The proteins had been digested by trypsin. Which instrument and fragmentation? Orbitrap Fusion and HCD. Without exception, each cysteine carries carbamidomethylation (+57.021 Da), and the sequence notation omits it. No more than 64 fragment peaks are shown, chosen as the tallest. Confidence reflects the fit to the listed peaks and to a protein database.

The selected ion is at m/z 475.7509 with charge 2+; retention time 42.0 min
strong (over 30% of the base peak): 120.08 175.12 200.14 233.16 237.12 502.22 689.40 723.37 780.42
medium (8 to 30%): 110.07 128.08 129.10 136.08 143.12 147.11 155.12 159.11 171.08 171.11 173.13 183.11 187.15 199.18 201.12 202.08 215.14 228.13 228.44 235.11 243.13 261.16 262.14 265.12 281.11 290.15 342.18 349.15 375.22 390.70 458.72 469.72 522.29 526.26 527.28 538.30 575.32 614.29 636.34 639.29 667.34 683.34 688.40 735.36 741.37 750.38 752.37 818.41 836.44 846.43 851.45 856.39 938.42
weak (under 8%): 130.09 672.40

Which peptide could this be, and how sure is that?
NLSNFLDK
Confidence: 0.95

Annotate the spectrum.
immonium F = 120.08; y1-H2O = 129.10; y1-NH3 = 130.09; y1 = 147.11; a2 = 200.14; b2 = 228.13; y2 = 262.14; int. SNF = 349.15; y3 = 375.22; y4 = 522.29; y5 = 636.34; y6 = 723.37

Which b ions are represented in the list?
b2.